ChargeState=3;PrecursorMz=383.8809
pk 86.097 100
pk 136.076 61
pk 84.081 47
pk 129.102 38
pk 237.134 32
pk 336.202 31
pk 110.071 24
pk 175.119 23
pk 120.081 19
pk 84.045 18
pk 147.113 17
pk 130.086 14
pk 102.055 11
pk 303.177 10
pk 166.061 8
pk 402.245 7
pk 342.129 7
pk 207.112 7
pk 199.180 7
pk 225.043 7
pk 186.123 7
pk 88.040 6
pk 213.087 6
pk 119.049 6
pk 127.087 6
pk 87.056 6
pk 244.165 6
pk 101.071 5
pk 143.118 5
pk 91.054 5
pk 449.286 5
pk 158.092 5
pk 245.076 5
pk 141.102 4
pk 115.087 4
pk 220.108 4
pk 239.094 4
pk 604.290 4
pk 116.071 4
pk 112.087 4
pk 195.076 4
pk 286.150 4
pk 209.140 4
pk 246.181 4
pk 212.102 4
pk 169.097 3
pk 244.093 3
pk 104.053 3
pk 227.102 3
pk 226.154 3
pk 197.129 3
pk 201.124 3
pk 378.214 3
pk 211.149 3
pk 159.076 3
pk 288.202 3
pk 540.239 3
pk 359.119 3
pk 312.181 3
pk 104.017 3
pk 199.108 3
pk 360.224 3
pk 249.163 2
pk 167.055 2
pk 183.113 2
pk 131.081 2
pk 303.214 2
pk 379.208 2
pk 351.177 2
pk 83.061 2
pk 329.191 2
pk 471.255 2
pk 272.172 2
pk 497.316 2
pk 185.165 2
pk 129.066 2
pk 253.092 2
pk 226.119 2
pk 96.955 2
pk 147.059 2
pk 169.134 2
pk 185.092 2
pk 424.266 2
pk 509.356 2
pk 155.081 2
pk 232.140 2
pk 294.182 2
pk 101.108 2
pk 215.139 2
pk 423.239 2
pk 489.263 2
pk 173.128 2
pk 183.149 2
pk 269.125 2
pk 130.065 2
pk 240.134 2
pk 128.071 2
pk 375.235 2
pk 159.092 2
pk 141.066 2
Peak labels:
147.113 y1
246.181 y2
360.224 y3
489.263 y4
604.290 y5
351.177 y6++
237.134 b2
336.202 b3
449.286 b4
129.102 y1-H2O
130.086 y1-NH3
471.255 y4-H2O
209.140 a2
342.129 internal-PDE
359.119 internal-DEN
84.045 immonium E-H2O
84.081 immonium K-NH3
86.097 immonium L/I
87.056 immonium N
88.040 immonium D
101.108 immonium K
102.055 immonium E
110.071 immonium H
Peptide call: VHVLPDENVK
Probability: 99%
Modifications: none | Formula: C51H84N14O16 | Mass error: +1.6 ppm | Explained intensity: 52% | Bond coverage: 8 of 9 | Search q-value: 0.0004 | Order taken from the database: V1-H2

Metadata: Proteins were proteolysed with trypsin. The fragments were produced by HCD.